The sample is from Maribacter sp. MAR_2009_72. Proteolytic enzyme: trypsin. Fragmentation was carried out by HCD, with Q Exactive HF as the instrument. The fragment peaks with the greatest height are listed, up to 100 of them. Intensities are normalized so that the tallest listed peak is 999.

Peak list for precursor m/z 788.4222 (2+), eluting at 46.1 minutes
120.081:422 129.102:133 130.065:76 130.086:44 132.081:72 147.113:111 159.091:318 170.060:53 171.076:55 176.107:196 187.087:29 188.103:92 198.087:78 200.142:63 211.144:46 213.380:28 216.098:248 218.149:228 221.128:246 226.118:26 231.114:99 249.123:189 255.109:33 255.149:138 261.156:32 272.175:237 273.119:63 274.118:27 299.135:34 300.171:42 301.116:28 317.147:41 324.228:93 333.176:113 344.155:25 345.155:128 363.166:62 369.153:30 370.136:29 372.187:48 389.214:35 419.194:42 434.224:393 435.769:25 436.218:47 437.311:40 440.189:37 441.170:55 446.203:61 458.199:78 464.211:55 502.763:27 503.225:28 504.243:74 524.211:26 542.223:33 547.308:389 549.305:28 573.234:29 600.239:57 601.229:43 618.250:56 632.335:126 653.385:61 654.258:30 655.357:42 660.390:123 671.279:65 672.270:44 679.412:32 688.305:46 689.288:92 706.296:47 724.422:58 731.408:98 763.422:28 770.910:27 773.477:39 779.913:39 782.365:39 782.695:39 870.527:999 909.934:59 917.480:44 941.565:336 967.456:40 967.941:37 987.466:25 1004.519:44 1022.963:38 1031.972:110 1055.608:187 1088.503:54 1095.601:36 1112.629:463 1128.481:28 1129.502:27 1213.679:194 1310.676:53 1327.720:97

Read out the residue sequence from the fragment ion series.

Taking the precursor at m/z 788.4222 with its charge of 2+, we get a neutral mass of 1574.830 Da.

y ions read from the C-terminal end; the starting point is water plus a proton (19.018):
y1 147.113: +128.095 = K
y2 218.149: +71.036 = A
y3 333.176: +115.027 = D
y4 434.224: +101.048 = T
y5 547.308: +113.084 = L/I
y6 660.390: +113.082 = L/I
y7 773.477: +113.087 = L/I
y8 870.527: +97.050 = P
y9 941.565: +71.038 = A
y10 1055.608: +114.043 = N
y11 1112.629: +57.021 = G
y12 1213.679: +101.050 = T
y13 1327.720: +114.041 = N
Mass difference, last y ion to MH+: 248.12 = a gap that may be F + T (this step gives no order)

b ions read from the N-terminal end; the starting point is a proton (1.007):
b2 249.123: +248.116 = a gap that may be F + T (this step gives no order)
b3 363.166: +114.043 = N
b4 464.211: +101.045 = T

So far the sequence reads [248.116]NTGNAPLLLTDAK, with masses in place of the unread parts. Any L could be I.

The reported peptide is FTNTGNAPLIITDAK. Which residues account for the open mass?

248.116: FT, 248.116 by calculation
Peptide mass: 1574.830 Da (calculated).

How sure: 0.99
Fragment annotation: {"y8": 870.527, "y11": 1112.629, "imm(F)": 120.081, "y4": 434.224, "y5": 547.308, "y9": 941.565, "int. TN": 216.098, "a2": 221.128, "y2": 218.149, "y12": 1213.679, "b2": 249.123, "y10": 1055.608, "y1-H2O": 129.102, "b3-H2O": 345.155, "y6": 660.390, "y3": 333.176, "y1": 147.113, "b2-H2O": 231.114, "y13": 1327.720, "int. PLI": 324.228, "int. TN-CO": 188.103, "b7-NH3": 689.288, "int. TN-H2O": 198.087, "int. NTG": 273.119, "b3": 363.166, "int. PLIITD": 653.385, "b4-H2O": 446.203, "b6-NH3": 618.250, "b4": 464.211, "a4": 436.218, "int. PL": 211.144, "b7-H2O": 688.305, "y1-NH3": 130.086, "y13-H2O 2+": 655.357, "int. TNT": 317.147, "int. PLII": 437.311, "prec-NH3 2+": 779.913, "y7": 773.477, "y11-NH3": 1095.601, "int. TNT-H2O": 299.135, "int. NTG-H2O": 255.109, "b5-H2O": 503.225, "int. TGNA": 344.155, "y8 2+": 435.769}